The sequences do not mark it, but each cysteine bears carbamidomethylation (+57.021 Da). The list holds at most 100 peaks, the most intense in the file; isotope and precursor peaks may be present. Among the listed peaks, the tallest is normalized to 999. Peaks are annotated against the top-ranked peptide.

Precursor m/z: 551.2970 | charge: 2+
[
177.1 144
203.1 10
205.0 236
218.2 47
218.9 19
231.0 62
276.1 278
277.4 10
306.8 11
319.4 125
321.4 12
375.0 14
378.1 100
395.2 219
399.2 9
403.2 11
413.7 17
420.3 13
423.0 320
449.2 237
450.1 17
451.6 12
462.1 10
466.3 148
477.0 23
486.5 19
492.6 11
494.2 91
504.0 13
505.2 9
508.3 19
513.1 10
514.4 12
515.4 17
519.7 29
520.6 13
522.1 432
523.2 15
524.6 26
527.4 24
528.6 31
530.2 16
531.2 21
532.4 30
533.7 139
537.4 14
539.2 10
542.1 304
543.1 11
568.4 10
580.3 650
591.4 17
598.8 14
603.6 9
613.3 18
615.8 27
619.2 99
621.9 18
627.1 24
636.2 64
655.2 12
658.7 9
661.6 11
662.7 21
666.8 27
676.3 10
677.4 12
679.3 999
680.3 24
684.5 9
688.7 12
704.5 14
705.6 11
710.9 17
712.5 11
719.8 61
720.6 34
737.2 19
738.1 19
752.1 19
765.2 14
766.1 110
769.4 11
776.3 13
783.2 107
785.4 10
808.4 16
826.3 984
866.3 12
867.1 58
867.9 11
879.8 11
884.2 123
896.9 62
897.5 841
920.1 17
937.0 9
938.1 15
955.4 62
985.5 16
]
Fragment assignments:
y2 +AK: 218.2
y3 +T: 319.4
y4 +F: 466.3
y5 +N: 580.3
y6 +V: 679.3
y7 +F: 826.3
y8 +A: 897.5
b2 +GF: 205.0
b3 +A: 276.1
b4 +F: 423.0
b5 +V: 522.1
b6 +N: 636.2
b7 +F: 783.2
b8 +T: 884.2
b9 +A: 955.4
b6-NH3: 619.2
b7-NH3: 766.1
a2: 177.1
a4: 395.2
a5: 494.2
y8++ or y4-NH3: 449.2
parent-H2O++: 542.1
b5 iso1: 523.2
y6 iso1: 680.3
Possible sequences:
1. GFAFVNFTAK: 99%
Modifications: none
Elemental formula: C54H76N12O13
Calculated monoisotopic mass: 1100.5655 Da
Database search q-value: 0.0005
Neutral mass: 1100.579 Da
Order not shown by the fragments: G1-F2

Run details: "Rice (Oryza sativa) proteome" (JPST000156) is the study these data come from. Organism: Oryza sativa. Sample details: material: undifferentiated cultured cells; extract: tryptic digest; fraction: IEF fraction 5. The digestion used trypsin. The instrument was LTQ Orbitrap. Fragment m/z values are accurate only to about 0.5.